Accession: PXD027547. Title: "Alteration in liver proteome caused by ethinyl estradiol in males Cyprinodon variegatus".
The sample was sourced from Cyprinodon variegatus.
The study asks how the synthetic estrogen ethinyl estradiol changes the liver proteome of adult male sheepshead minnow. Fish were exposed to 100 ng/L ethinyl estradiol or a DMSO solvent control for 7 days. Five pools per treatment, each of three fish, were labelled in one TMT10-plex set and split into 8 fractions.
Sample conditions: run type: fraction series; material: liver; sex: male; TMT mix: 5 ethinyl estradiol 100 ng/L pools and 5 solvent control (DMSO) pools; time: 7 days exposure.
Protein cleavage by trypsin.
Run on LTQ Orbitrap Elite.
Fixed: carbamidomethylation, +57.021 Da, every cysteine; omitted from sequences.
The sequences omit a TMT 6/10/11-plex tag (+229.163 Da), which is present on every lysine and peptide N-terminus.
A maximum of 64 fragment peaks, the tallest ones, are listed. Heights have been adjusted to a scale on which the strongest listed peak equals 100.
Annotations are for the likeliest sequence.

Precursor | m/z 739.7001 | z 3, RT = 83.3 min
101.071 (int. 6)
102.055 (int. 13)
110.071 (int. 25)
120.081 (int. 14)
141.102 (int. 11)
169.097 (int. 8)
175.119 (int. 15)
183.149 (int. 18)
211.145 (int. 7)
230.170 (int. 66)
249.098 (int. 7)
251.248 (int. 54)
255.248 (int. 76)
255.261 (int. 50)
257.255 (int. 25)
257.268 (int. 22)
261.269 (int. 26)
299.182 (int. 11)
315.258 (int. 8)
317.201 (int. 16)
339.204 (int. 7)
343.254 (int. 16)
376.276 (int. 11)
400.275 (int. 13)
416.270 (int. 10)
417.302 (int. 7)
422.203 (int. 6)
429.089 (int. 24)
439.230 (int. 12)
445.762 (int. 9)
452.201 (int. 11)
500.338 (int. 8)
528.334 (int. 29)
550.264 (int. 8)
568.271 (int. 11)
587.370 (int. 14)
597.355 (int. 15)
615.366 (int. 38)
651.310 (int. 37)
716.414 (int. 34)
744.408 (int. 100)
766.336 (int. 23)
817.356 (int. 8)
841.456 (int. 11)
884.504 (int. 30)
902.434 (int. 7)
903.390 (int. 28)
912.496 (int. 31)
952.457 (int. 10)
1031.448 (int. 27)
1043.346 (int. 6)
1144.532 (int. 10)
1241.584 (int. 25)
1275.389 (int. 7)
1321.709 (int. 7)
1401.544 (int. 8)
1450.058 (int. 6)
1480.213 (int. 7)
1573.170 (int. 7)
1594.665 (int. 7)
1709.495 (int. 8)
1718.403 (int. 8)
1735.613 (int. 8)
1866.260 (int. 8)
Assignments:
* 101.071 = imm. Q
* 102.055 = imm. E
* 110.071 = imm. H
* 175.119 = y1
* 230.170 = intact tag
* 315.258 = a1
* 339.204 = internal PLQ
* 343.254 = b1
* 400.275 = b2
* 422.203 = y3-NH3
* 439.230 = y3
* 500.338 = a3
* 528.334 = b3
* 550.264 = y4-H2O
* 568.271 = y4
* 587.370 = a4
* 597.355 = b4-H2O
* 615.366 = b4
* 651.310 = y5-CH4SO
* 716.414 = a5
* 744.408 = b5
* 766.336 = y6-CH4SO
* 841.456 = b6
* 884.504 = a7
* 903.390 = y7-CH4SO
* 912.496 = b7
* 1031.448 = y8-CH4SO
* 1144.532 = y9-CH4SO
* 1241.584 = y10-CH4SO
Peptide matches:
1. LGQSEPAPLQHDM(ox)ETYR 99%
Formula: C92[13C]4H150N25[15N]O32S | Monoisotopic mass: 2216.0735 Da | Share of listed intensity explained: 56% | Cleavages seen: 10 of 16 | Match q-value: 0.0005 | Neutral mass: 2216.078 Da